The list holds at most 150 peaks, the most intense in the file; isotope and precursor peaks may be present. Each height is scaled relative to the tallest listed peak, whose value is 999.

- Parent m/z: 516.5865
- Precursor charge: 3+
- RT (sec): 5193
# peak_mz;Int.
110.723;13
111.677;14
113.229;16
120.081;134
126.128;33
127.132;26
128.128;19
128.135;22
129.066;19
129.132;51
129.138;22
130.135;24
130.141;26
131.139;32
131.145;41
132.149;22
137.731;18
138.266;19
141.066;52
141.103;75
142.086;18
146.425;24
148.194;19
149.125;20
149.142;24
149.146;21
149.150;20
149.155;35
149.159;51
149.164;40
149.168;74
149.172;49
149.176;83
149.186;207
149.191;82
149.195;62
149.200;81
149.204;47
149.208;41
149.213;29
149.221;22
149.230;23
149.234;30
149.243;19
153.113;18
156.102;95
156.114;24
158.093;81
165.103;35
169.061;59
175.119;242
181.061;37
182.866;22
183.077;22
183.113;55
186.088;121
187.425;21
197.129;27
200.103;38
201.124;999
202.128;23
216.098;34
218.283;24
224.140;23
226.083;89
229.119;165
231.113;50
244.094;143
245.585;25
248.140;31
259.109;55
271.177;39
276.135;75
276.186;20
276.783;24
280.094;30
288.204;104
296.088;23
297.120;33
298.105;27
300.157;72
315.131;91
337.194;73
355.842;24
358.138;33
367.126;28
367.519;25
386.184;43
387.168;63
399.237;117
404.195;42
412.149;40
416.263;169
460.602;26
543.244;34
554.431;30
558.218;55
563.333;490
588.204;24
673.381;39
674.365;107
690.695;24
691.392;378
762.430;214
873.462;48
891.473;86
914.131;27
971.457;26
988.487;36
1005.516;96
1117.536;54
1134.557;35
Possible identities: {"DIANENEAQFQIR": "99%"}
PTMs: none | Matched intensity: 65% | Bonds covered: 11 of 12 | Protein's organism: Mus musculus | Order not fixed by the main ion series: D1-I2
Assigned peaks: 175.12 y1; 288.20 y2; 416.26 y3; 563.33 y4; 691.39 y5; 762.43 y6; 891.47 y7; 1005.52 y8; 1134.56 y9; 229.12 b2; 300.16 b3; 543.24 b5; 158.09 y1-NH3; 271.18 y2-NH3; 399.24 y3-NH3; 674.37 y5-NH3; 873.46 y7-H2O; 988.49 y8-NH3; 1117.54 y9-NH3; 201.12 a2; 186.09 internal-AN; 200.10 internal-AQ; 216.10 internal-NE-CO; 226.08 internal-NE-H2O; 244.09 internal-NE; 248.14 internal-QF-CO; 276.14 internal-QF; 297.12 internal-ANE-H2O; 315.13 internal-ANE; 358.14 internal-NEN; 404.20 internal-QFQ; 120.08 Imm-F; 126.13 reporter ion; 127.13 reporter ion; 128.13 reporter ion; 128.14 reporter ion; 129.13 reporter ion; 129.14 reporter ion; 130.14 reporter ion; 130.14 reporter ion; 131.14 reporter ion; 131.15 reporter ion; 132.15 reporter ion; 202.13 a2 M+1

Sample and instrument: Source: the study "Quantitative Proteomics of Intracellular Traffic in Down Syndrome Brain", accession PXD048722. The sample was obtained from Mus musculus. Conditions of this sample: strain: Ts65Dn x B6C3F1 offspring; material: cerebral cortex synaptic fraction; extract: Triton-insoluble synaptic fraction. The proteins underwent trypsin digestion. Instrument for these spectra: Orbitrap Fusion.